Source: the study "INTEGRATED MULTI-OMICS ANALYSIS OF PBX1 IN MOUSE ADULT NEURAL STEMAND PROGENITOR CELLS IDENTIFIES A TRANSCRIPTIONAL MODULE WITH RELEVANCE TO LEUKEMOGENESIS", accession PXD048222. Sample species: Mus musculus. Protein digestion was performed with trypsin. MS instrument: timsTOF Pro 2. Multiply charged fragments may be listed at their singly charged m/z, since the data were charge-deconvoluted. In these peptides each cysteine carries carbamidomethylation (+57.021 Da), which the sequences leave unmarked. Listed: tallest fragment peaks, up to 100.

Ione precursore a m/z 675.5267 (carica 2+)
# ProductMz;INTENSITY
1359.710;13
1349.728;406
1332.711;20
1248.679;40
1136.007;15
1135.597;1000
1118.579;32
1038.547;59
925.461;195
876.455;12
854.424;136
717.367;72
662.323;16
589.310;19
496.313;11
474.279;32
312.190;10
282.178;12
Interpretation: no peptide assigned
Measured neutral mass: 1349.039 Da